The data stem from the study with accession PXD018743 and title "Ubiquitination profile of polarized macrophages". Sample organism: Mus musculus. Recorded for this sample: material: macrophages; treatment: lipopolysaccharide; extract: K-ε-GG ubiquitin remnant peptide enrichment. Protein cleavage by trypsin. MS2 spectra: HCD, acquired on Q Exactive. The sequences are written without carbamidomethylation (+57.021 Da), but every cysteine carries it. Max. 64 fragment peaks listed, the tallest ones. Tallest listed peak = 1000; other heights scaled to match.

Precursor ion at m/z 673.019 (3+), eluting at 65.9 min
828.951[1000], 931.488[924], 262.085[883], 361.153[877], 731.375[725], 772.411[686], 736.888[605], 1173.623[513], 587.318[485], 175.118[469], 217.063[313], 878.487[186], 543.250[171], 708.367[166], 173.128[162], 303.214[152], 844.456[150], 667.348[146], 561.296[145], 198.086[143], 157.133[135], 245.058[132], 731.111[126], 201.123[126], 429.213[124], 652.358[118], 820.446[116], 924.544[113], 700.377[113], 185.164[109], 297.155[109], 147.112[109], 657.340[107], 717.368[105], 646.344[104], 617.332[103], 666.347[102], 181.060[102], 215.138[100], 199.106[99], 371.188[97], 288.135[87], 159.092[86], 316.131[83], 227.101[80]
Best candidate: M[Oxidation]NVLADALK[GG]SINNAEKR
Estimated confidence: very high, 99%
Share of listed intensity explained: 76%
Cleavages seen: 11 of 16
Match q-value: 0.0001
From protein: Small ribosomal subunit protein uS8 (Rps15a, P62245)
Species: Mus musculus
Residues whose order the peaks leave open: M1-N2, D6-L8, N13-E15
Fragment annotation: 173.13: SI-CO internal; 175.12: y1; 198.09: b2-CH4SO; 201.12: SI internal; 245.06: b2-NH3; 262.09: b2; 297.16: b3-CH4SO; 303.21: y2; 361.15: b3; 371.19: LADA internal; 587.32: y9++; 617.33: y5; 667.35: prec-NH3+++; 731.38: y6; 736.89: y12++; 772.41: y13++; 820.45: y14-NH3++; 828.95: y14++; 844.46: y7; 878.49: y15++; 931.49: y8; 1173.62: y9